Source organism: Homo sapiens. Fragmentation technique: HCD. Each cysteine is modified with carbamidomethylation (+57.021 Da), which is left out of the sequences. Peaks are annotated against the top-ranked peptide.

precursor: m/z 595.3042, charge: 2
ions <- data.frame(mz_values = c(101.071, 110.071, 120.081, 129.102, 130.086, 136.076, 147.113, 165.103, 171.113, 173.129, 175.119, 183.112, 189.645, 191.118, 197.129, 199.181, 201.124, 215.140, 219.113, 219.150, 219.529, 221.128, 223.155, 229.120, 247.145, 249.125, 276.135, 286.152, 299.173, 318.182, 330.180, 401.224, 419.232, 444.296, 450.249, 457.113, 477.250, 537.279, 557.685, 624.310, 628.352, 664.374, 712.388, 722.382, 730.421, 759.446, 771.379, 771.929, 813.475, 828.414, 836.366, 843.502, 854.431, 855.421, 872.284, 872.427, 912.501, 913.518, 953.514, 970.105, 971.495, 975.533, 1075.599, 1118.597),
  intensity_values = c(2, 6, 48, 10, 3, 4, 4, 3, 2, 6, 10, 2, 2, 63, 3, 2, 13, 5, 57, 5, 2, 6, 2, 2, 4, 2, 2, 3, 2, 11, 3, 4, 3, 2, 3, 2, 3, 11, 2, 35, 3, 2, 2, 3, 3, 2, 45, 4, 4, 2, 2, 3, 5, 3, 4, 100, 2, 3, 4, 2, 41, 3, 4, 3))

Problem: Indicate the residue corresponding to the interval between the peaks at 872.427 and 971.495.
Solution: Spacing 99.068 -> valine (V), residue mass 99.068.

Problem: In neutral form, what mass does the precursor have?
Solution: 1188.594 Da = 2 × (m/z − 1.00728).

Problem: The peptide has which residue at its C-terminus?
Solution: R (arginine).

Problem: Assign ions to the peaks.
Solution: 175.119 is y1 +R | 450.249 is y3 +FQ | 537.279 is y4 +S | 624.310 is y5 +S | 771.379 is y6 +F | 872.427 is y7 +T | 971.495 is y8 +V | 219.113 is b2 +AF | 318.182 is b3 +V | 419.232 is b4 +T | 286.152 is y2-NH3 | 477.250 is y8-H2O 2+ | 191.118 is a2 | 173.129 is internal-VT-CO | 183.112 is internal-VT-H2O | 201.124 is internal-VT | 219.150 is internal-FV-CO | 221.128 is internal-TF-CO | 247.145 is internal-FV | 249.125 is internal-TF | 276.135 is internal-FQ | 101.071 is imm. Q | 120.081 is imm. F

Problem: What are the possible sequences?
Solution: AFVTFSSFQR (confident, 99%)

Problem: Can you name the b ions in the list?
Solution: b2, b3 and b4.